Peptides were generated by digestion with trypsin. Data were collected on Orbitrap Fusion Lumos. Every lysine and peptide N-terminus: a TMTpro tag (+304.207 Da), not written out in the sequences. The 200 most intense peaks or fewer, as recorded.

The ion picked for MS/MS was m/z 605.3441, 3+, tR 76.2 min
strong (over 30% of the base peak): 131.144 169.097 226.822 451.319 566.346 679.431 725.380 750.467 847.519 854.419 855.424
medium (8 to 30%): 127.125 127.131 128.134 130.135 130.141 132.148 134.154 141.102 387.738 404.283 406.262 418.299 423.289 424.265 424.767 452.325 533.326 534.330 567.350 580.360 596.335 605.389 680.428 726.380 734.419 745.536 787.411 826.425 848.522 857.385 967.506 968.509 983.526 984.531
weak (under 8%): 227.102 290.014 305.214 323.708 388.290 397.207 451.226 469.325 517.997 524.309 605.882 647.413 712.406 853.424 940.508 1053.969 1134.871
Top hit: TW[+3.9949]EEIPALDK
Estimated confidence: 90%
Explained intensity: 68%
Bond coverage: 9 of 9
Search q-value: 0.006
From protein: Maltose/maltodextrin-binding periplasmic protein (malE, P0AEX9)
Order not fixed by the main ion series: none
Fragment matches: b4 (854.419), y2 (566.346), tag reporter (131.144), y3 (679.431), b4 iso1 (855.424), y5 (847.519), y1 (451.319), b3 (725.380), y4 (750.467), internal-PA (169.097), tag reporter (134.154), y5²⁺ (424.265), b5 (967.506), a4 (826.425), b1 (406.262), b3 iso1 (726.380), tag reporter (130.135), tag reporter (127.125), tag reporter (128.134), internal-PA-CO (141.102), y5 iso1 (848.522), b5 iso1 (968.509), tag reporter (127.131), y3 iso1 (680.428), tag reporter (132.148), b2 (596.335), tag reporter (130.141), y1 iso1 (452.325), y2 iso1 (567.350), y5²⁺ iso1 (424.767), intact tag (305.214), internal-PALD (397.207)